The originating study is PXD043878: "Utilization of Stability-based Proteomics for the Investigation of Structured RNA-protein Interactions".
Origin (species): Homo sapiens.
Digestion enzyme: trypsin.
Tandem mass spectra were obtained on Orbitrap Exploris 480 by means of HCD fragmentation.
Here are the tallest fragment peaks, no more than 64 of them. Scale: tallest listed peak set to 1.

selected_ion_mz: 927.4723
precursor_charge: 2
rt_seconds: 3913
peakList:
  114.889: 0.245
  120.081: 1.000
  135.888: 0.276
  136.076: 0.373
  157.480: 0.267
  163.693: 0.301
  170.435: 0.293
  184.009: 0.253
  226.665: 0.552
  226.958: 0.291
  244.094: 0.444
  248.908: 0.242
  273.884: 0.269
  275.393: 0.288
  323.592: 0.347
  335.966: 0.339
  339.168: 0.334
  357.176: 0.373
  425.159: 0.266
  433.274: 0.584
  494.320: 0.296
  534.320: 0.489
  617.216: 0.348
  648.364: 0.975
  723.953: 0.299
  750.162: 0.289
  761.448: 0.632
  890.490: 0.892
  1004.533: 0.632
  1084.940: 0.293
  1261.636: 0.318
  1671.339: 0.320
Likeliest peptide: [TMTpro]-QTNLENLDQAFSVA (more likely than not)
Peak assignments: immonium F at 120.081, internal NLE-18 at 339.168, internal NLE at 357.176, b1 at 433.274, b2 at 534.320, b3 at 648.364, b4 at 761.448, b5 at 890.490, b6 at 1004.533